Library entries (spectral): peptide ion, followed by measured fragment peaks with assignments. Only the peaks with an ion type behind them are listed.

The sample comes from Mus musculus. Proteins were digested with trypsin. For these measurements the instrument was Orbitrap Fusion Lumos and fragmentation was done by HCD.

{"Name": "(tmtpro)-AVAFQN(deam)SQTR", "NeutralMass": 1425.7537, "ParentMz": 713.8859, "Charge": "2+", "mz": [491.258, 606.287, 936.513, 546.356, 376.252, 475.321, 175.119, 693.422, 305.216, 588.276, 952.449, 821.483, 1051.516, 348.258, 259.141, 120.081, 589.262, 473.247, 704.876, 717.317, 734.342, 881.411, 474.235, 112.087], "height": [100, 15, 15, 13, 11, 11, 10, 9, 7, 6, 6, 5, 5, 4, 3, 3, 3, 3, 3, 3, 3, 3, 2, 2], "ion": ["y4", "y5", "b6", "b3", "b1", "b2", "y1", "b4", "intact tag", "y5-H2O", "y8", "b5", "y9", "a1", "y2-NH3", "F immonium", "y5-NH3", "y4-H2O", "parent-H2O 2+", "y6-NH3", "y6", "y7", "y4-NH3", "R-NH3 immonium"]}
ID confidence: very strong, 99%

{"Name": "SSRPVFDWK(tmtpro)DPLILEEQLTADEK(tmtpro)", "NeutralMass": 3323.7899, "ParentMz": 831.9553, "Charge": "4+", "mz": [451.320, 867.473, 762.405, 761.902, 695.391, 580.364, 766.427, 866.974, 305.215, 980.559, 789.395, 853.476, 758.474, 120.081, 923.514, 704.388], "height": [100, 98, 87, 61, 55, 34, 31, 28, 26, 26, 21, 17, 16, 16, 15, 14], "ion": ["y1", "y5", "b10 2+ M+1", "b10 2+", "y3", "y2", "y4", "b12 2+", "intact tag", "y6", "b7", "y12 2+", "K(tmtpro)DPL internal", "F immonium", "b13 2+", "b9 2+"]}
ID confidence: very strong, 99%